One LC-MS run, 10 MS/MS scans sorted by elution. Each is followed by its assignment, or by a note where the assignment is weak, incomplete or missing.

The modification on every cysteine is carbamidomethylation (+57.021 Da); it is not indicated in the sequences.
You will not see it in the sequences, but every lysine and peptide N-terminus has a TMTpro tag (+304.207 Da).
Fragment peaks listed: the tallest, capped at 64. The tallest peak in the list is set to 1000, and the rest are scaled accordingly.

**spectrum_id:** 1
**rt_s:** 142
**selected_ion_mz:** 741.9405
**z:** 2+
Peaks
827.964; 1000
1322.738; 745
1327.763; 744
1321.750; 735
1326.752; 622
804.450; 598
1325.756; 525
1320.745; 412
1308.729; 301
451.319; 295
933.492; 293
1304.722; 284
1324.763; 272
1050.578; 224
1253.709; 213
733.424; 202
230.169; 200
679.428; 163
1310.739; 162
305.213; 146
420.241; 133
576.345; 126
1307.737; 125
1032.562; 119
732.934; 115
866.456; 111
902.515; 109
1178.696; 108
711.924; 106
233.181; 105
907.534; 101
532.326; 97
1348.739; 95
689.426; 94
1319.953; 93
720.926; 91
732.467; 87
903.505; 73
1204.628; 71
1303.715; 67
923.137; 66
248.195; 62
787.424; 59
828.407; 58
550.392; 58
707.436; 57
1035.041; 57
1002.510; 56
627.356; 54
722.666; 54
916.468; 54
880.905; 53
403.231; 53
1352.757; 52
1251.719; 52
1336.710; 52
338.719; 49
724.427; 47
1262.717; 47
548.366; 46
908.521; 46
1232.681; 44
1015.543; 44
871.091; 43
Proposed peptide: DRLDEVK
Estimated confidence: near certain
Precursor mass error: -2.3 ppm
Matched intensity: 24%
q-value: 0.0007
From protein: Apolipoprotein E (APOE, P02649)
Measured neutral mass: 1481.866 Da
Peaks accounted for: 305.213 [intact tag], 420.241 [b1], 451.319 [y1], 532.326 [y6++], 550.392 [y2], 576.345 [b2], 679.428 [y3], 689.426 [b3], 732.934 [precursor-H2O++], 733.424 [precursor-NH3++], 787.424 [b4-NH3], 804.450 [b4], 907.534 [y5], 916.468 [b5-NH3], 933.492 [b5], 1015.543 [b6-NH3], 1032.562 [b6]

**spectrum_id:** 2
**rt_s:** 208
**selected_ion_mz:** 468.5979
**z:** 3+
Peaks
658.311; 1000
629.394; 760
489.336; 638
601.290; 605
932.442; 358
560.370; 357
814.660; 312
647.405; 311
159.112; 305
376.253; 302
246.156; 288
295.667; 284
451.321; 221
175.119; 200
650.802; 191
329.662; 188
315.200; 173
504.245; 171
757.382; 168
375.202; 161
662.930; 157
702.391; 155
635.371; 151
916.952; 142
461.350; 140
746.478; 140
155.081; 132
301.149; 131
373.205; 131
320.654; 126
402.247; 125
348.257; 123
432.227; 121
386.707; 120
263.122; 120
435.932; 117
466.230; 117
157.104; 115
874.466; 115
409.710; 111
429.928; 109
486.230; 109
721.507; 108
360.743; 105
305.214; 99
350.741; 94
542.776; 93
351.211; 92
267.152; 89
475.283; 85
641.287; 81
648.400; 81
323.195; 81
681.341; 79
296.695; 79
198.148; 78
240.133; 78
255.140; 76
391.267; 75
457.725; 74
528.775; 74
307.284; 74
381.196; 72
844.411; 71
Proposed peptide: ALASVGPEEAR
Estimated confidence: near certain
Precursor mass error: -1.6 ppm
Matched intensity: 54%
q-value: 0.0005
From protein: Inositol-trisphosphate 3-kinase B (ITPKB, P27987)
Measured neutral mass: 1402.772 Da
Peaks accounted for: 155.081 [int(GP)], 175.119 [y1], 246.156 [y2], 301.149 [y5++], 305.214 [intact tag], 320.654 [y6-H2O++], 329.662 [y6++], 348.257 [a1], 375.202 [y3], 376.253 [b1], 486.230 [y4-H2O], 489.336 [b2], 504.245 [y4], 560.370 [b3], 601.290 [y5], 629.394 [b4-H2O], 641.287 [y6-NH3], 647.405 [b4], 658.311 [y6], 702.391 [precursor++], 746.478 [b5], 757.382 [y7], 844.411 [y8]

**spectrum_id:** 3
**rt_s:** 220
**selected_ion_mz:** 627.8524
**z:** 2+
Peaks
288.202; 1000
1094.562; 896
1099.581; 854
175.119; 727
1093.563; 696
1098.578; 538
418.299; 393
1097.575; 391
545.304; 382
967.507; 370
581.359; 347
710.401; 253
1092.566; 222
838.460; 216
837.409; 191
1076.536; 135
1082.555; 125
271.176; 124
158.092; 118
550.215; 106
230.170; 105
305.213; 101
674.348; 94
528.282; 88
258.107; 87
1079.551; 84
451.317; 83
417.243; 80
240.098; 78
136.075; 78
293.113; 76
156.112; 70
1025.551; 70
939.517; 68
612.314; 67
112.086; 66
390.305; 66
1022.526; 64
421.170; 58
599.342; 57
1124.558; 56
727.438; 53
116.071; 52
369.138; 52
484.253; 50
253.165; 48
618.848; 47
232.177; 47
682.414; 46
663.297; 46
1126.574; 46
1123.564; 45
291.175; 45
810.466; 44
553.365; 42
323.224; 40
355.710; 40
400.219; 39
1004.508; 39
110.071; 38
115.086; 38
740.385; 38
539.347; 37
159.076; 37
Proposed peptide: IYQEEIR
Estimated confidence: long shot
Next best: LYEQEIR (long shot); LYQEEIR (long shot)
Measured neutral mass: 1253.690 Da
Peaks accounted for (best match): 112.086 [imm R-NH3], 136.075 [imm Y], 158.092 [y1-NH3], 175.119 [y1], 271.176 [y2-NH3], 288.202 [y2], 305.213 [intact tag], 390.305 [a1], 400.219 [y3-NH3], 417.243 [y3], 418.299 [b1], 421.170 [int(YQE)], 528.282 [y4-H2O], 550.215 [int(YQEE)], 553.365 [a2], 581.359 [b2], 618.848 [precursor-H2O++], 674.348 [y5], 810.466 [a4], 837.409 [y6], 838.460 [b4], 967.507 [b5]

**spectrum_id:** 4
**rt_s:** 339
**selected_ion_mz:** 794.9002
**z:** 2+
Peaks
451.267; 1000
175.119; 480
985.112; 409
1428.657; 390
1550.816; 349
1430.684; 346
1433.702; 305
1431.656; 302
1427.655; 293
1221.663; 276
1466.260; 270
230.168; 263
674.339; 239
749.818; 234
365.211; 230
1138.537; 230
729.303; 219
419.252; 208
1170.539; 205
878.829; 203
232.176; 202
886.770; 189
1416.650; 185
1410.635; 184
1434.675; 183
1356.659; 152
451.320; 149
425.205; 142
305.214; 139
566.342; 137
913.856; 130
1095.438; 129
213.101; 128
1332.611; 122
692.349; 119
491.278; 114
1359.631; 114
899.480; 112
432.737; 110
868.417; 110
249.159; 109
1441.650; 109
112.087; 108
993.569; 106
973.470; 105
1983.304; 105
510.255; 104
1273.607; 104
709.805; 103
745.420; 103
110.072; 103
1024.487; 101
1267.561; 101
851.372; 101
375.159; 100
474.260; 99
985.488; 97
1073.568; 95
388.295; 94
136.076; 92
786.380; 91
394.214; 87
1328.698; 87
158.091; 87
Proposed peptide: NGESLSMDYIR
Estimated confidence: very likely
Precursor mass error: -1.8 ppm
Matched intensity: 26%
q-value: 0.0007
From protein: Intermembrane lipid transfer protein VPS13A (VPS13A, Q96RL7)
Measured neutral mass: 1587.786 Da
Peaks accounted for: 112.087 [imm R-NH3], 136.076 [imm Y], 158.091 [y1-NH3], 175.119 [y1], 305.214 [intact tag], 419.252 [b1], 451.267 [y3], 674.339 [b4-H2O], 692.349 [b4], 786.380 [precursor-NH3++], 1138.537 [b8], 1170.539 [y10]

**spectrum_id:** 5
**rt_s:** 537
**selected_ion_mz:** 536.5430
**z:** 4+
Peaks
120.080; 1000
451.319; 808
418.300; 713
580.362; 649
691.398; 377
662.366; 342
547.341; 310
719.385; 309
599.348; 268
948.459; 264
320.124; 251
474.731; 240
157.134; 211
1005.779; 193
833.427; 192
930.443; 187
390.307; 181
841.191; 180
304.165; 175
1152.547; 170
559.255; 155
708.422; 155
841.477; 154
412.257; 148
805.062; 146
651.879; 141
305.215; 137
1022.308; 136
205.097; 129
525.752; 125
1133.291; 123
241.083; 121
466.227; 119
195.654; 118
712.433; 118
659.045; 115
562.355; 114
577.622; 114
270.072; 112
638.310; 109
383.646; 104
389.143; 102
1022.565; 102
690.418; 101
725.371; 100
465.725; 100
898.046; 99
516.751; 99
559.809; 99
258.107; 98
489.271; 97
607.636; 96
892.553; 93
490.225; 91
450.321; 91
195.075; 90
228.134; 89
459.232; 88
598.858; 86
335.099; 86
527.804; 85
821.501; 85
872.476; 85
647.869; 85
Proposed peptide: IEDGNDFGVAIQEK
Estimated confidence: near certain
Precursor mass error: -1.2 ppm
Matched intensity: 60%
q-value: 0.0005
From protein: Proteasome activator complex subunit 2 (PSME2, Q9UL46)
Measured neutral mass: 2142.143 Da
Peaks accounted for: 120.080 [imm F], 205.097 [int(FG)], 228.134 [int(GVA)], 258.107 [int(QE)], 304.165 [int(FGV)], 305.215 [intact tag], 320.124 [int(DFG)], 390.307 [a1], 412.257 [int(VAIQ)], 418.300 [b1], 451.319 [y1], 547.341 [b2], 562.355 [y2-H2O], 580.362 [y2], 662.366 [b3], 690.418 [y3-H2O], 691.398 [y3-NH3], 708.422 [y3], 719.385 [b4], 821.501 [y4], 833.427 [b5], 892.553 [y5], 930.443 [b6-H2O], 948.459 [b6], 1152.547 [b8]

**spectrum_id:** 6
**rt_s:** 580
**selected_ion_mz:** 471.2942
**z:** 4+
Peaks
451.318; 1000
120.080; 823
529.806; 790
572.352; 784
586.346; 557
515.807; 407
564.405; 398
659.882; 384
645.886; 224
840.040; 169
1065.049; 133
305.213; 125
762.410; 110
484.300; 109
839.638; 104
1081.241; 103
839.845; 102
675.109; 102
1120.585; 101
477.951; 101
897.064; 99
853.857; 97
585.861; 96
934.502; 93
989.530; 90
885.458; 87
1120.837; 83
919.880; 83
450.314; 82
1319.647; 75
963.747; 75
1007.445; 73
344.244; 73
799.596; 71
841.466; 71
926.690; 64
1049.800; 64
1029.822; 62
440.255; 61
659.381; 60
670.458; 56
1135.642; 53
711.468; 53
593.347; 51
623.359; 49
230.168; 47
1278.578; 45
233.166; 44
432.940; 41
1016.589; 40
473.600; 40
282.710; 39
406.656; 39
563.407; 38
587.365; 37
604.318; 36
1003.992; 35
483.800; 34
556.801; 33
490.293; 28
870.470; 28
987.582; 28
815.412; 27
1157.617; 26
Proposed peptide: ILRPGGCLFLK
Estimated confidence: near certain
Precursor mass error: -2.3 ppm
Matched intensity: 47%
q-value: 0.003
From protein: Anamorsin (CIAPIN1, Q6FI81)
Measured neutral mass: 1881.148 Da
Peaks accounted for: 120.080 [imm F], 305.213 [intact tag], 344.244 [b3++], 451.318 [y1], 529.806 [b7++], 564.405 [y2], 586.346 [b8++], 659.882 [b9++], 670.458 [b3-NH3], 711.468 [y3]

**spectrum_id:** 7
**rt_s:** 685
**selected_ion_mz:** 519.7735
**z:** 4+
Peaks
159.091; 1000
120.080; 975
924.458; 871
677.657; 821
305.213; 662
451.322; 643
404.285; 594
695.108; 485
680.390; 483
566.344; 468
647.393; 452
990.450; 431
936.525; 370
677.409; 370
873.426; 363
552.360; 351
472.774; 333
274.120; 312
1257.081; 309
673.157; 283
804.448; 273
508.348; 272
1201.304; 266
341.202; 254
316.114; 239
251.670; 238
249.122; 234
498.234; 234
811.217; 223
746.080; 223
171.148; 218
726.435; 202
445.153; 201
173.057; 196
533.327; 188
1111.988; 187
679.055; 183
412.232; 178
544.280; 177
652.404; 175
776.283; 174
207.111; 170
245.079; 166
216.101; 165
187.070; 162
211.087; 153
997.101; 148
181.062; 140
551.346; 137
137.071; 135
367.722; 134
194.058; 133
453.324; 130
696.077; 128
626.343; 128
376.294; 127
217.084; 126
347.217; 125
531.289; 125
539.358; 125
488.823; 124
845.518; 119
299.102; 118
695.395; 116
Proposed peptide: VFEEDALSWEDK
Estimated confidence: near certain
Precursor mass error: -2.9 ppm
Matched intensity: 37%
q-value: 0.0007
From protein: Cytoplasmic dynein 1 heavy chain 1 (DYNC1H1, Q14204)
Measured neutral mass: 2075.065 Da
Peaks accounted for: 120.080 [imm F], 159.091 [imm W], 305.213 [intact tag], 316.114 [int(EDA)], 376.294 [a1], 404.285 [b1], 445.153 [int(EEDA)], 451.322 [y1], 551.346 [b2], 566.344 [y2], 652.404 [a3], 680.390 [b3], 695.395 [y3], 924.458 [b5]

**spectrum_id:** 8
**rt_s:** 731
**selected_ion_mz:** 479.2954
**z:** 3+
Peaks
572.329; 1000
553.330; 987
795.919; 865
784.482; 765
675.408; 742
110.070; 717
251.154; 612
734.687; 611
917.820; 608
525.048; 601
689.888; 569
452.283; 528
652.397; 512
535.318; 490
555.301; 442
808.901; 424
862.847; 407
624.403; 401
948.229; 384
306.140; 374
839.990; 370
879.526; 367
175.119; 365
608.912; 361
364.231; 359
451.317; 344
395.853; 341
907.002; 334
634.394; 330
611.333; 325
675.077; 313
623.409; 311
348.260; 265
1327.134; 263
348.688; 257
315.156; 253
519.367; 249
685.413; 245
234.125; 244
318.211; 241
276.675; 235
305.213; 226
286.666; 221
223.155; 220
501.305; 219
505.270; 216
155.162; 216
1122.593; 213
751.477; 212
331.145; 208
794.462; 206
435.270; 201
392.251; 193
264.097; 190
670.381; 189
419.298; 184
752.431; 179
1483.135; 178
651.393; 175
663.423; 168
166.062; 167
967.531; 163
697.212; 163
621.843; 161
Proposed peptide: FTVVLHIFR
Estimated confidence: near certain
Precursor mass error: -2.0 ppm
Matched intensity: 34%
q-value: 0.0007
From protein: Putative GTP-binding protein 6 (GTPBP6, O43824)
Measured neutral mass: 1434.864 Da
Peaks accounted for: 110.070 [imm H], 175.119 [y1], 286.666 [y4++], 305.213 [intact tag], 364.231 [int(LHI)], 435.270 [y3], 452.283 [b1], 501.305 [b6++], 535.318 [b2-H2O], 553.330 [b2], 555.301 [y4-NH3], 572.329 [y4], 624.403 [a3], 652.397 [b3], 685.413 [y5], 784.482 [y6]

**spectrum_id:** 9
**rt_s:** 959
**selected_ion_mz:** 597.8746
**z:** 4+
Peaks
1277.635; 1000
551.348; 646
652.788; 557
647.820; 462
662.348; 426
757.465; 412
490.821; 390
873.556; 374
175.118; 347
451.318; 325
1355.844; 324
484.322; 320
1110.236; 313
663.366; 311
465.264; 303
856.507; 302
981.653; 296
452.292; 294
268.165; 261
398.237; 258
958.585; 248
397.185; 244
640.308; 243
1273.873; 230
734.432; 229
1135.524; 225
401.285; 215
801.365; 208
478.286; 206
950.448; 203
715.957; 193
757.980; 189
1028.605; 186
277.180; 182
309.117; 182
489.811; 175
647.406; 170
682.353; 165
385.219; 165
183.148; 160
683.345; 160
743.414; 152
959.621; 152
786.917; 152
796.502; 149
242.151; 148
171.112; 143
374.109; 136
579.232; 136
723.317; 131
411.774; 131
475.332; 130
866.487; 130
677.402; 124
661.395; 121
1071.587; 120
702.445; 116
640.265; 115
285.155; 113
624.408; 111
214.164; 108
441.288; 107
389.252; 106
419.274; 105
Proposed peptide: KGSVPLGLATVLQDLLR
Estimated confidence: very likely
Precursor mass error: -2.9 ppm
Matched intensity: 10%
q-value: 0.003
From protein: Charged multivesicular body protein 7 (CHMP7, Q8WUX9)
Measured neutral mass: 2387.469 Da
Peaks accounted for: 175.118 [y1], 401.285 [y3], 441.288 [b3++], 490.821 [b4++], 757.980 [b10-H2O++], 1028.605 [y9]

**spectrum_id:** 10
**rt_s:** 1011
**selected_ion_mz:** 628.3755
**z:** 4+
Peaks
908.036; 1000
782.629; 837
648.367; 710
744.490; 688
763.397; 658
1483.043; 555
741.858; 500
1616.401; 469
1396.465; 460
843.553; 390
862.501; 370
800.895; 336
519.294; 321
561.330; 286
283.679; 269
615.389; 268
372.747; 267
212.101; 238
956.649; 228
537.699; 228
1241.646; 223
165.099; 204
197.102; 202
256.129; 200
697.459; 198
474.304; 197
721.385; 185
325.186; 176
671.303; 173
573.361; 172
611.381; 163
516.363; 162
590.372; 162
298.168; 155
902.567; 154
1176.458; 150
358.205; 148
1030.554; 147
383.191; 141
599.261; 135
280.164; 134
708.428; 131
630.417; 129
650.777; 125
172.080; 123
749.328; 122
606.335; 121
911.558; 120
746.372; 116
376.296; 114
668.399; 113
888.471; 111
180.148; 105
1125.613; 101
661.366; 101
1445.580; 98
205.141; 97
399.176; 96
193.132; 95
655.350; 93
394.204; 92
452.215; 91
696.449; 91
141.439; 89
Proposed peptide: VLNLVLPNLSLGPIDSSVLSR
Estimated confidence: very likely
Precursor mass error: -3.0 ppm
Matched intensity: 26%
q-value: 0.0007
From protein: Monoglyceride lipase (MGLL, Q99685)
Measured neutral mass: 2509.473 Da
Peaks accounted for: 325.186 [int(LPN)], 358.205 [y3-NH3], 383.191 [int(GPID)], 474.304 [y4], 561.330 [y5], 648.367 [y6], 744.490 [b4], 746.372 [y7-NH3], 763.397 [y7], 843.553 [b5], 956.649 [b6], 1030.554 [y10], 1125.613 [y11-H2O]

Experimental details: The sample was obtained from Homo sapiens. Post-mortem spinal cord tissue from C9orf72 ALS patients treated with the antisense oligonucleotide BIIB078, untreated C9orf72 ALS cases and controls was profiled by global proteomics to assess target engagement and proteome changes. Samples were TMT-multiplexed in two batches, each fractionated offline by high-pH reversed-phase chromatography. Conditions of this sample: run type: fraction series; material: spinal cord tissue; extract: high-pH reversed-phase peptide fraction; fraction: 60. For digestion, trypsin was used. Setup: Orbitrap Astral, HCD.